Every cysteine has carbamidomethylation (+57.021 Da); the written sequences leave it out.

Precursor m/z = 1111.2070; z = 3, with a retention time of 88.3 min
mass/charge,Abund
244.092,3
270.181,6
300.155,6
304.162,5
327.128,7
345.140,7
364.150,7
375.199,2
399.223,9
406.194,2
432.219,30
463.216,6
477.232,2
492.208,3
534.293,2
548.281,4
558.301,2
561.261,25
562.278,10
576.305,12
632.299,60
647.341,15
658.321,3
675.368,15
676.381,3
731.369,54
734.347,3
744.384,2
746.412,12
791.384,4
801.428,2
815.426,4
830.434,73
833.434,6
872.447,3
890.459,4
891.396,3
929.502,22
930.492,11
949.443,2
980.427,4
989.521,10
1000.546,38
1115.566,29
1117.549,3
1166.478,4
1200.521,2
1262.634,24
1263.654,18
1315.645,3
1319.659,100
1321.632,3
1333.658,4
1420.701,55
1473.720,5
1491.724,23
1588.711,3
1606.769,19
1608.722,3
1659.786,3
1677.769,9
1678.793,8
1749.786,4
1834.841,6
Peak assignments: 304.162 y2 +ER, 375.199 y3 +A, 432.219 y4 +G, 561.261 y5 +E, 632.299 y6 +A, 731.369 y7 +V, 830.434 y8 +V, 929.502 y9 +V, 1000.546 y10 +A, 1115.566 y11 +D, 1262.634 y12 +F, 1319.659 y13 +G, 1420.701 y14 +T, 1491.724 y15 +A, 1606.769 y16 +D, 270.181 b3 +VVA, 399.223 b4 +E, 675.368 b6 +YL, 746.412 b7 +A, 833.434 b8 +S, 890.459 b9 +G, 989.521 b10 +V, 1333.658 b13 +DQT, 1473.720 y15-H2O, 1659.786 y17-H2O, 815.426 b8-H2O, 872.447 b9-H2O, 1315.645 b13-H2O, 244.092 DQ internal, 300.155 VAE internal, 327.128 DQT-H2O internal, 345.140 DQT internal, 364.150 AEY internal, 406.194 EYL internal, 463.216 VAEY internal, 477.232 AEYL internal
Possible identities: {"VVAEYLASGVDQTYSAADATGFDAVVVAEGAER": "99%"}
Mods: none | Monoisotopic mass: 3330.5892 Da | Error: +3.0 ppm | Intensity explained: 82% | Bonds covered: 23 of 32 | Species: Sordaria macrospora | Peptide ends: one end was not made by the enzyme

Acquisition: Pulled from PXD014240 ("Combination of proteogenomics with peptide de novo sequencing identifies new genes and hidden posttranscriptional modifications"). Sample from Sordaria macrospora. Experimental condition: strain: R19027 (wild type); genotype: wild type; genome: PRJNA391581; material: mycelium; time: 7 days; medium: BMM liquid medium; method: trypsin digestion, pH 8. The proteins were cleaved with trypsin.